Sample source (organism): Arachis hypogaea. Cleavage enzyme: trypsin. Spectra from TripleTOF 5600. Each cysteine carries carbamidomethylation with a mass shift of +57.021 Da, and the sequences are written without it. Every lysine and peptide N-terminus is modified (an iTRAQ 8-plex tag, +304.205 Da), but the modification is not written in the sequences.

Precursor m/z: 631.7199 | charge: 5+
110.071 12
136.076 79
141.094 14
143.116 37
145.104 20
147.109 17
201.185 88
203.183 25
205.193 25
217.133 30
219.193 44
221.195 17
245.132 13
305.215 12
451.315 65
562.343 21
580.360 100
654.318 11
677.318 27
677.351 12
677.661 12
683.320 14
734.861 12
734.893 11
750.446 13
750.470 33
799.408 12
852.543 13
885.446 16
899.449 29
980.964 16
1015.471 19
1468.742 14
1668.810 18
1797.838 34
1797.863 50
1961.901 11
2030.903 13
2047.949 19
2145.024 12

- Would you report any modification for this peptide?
  The answer is no.

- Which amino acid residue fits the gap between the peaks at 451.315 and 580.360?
  The observed gap, 129.045, agrees with the residue mass of glutamate (E), 129.043.

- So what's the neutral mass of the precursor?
  With 1.00728 as the proton mass, (m/z − 1.00728) × 5 = 3153.563 Da.

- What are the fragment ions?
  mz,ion
451.315,y1 +K
580.360,y2 +E
750.470,y4 +GI
852.543,b2 +KD
677.351,b6++
1468.742,b7 +D
799.408,b8++ +E
1668.810,b9 +A
1797.863,b10 +E
899.449,b10++
980.964,b11++ +Y
654.318,b11+++
2047.949,b12 +S
683.320,b12+++
2145.024,b13 +P
562.343,y2-H2O
734.893,y10-H2O++
2030.903,b12-NH3
1015.471,b12-H2O++
136.076,immonium Y

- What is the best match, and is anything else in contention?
  #1 KDDDRDDEAEYSPFLGIEK, 99%

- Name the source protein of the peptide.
  Coatomer subunit gamma (Ahy_A03g016545, A0A445E3K4), residues 8 to 26; the same sequence is also encoded elsewhere (other genes: 1).

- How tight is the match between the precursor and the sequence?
  Error -19.1 ppm vs. calculated m/z 631.7320.